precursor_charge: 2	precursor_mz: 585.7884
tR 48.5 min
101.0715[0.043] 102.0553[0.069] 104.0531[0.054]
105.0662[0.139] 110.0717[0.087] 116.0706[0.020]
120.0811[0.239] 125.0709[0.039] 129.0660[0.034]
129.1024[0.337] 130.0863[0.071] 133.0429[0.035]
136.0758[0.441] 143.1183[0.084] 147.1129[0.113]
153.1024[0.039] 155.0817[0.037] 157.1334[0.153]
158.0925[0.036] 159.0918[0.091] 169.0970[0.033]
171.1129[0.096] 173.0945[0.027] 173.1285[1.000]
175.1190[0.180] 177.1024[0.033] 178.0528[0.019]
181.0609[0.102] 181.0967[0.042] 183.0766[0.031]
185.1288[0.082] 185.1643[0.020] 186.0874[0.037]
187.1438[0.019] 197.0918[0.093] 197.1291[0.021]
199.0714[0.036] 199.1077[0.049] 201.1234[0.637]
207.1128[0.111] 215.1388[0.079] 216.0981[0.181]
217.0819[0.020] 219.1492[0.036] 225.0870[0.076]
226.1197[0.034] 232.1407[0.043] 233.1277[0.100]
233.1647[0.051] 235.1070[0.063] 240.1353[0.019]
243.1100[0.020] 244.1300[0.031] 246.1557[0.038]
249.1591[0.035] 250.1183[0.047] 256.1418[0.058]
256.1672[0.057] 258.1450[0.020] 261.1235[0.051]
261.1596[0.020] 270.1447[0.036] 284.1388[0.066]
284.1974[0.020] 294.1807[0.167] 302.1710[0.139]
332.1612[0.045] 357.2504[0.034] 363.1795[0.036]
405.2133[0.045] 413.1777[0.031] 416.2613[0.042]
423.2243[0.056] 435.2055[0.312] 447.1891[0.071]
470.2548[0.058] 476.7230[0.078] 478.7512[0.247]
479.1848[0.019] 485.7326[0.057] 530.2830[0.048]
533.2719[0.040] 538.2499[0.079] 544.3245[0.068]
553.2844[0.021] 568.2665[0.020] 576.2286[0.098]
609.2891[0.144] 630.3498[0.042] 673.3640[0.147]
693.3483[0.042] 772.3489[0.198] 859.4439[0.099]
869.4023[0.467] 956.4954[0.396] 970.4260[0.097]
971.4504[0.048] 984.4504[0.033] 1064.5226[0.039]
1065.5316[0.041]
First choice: SLTPYADEFK
How sure: 99%
PTMs: none
Precursor mass error: +1.5 ppm
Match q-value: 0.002
From protein: Apolipoprotein A-IV (APOA4, M3W955)
Residues: 178-187
Protein's organism: Felis catus
Residues the ladder does not order: S1-L2
Peak labels:
a2	173.1285
b2	201.1234
y7	869.4023
imm Y	136.0758
y1-H2O	129.1024
y7^2	435.2055
imm F	120.0811
y6	772.3489
y2	294.1807
y5	609.2891
b3	302.1710
y1	147.1129
internal YA-CO	207.1128
internal PY-CO	233.1277
internal PYADE	576.2286
internal TP-CO	171.1129
y4	538.2499
internal LT	215.1388
y8-H2O^2	476.7230
internal PYAD	447.1891
y1-NH3	130.0863
imm E	102.0553
internal YA	235.1070
y8^2	485.7326
y3	423.2243
internal PY	261.1235
internal TP	199.1077
internal PYA	332.1612
y3-H2O	405.2133
internal TP-H2O	181.0967
y9-H2O	1065.5316
y9-H2O^2	533.2719
internal LT-H2O	197.1291
internal LT-CO	187.1438

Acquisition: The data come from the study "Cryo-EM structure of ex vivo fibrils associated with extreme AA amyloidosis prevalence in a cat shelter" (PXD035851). The biological material was derived from Felis catus. The sample: strain: domestic short hair; material: kidney; health: AA amyloidosis with renal failure; setting: animal shelter. The proteins had been digested by trypsin. MS2 spectra: HCD, acquired on Q Exactive.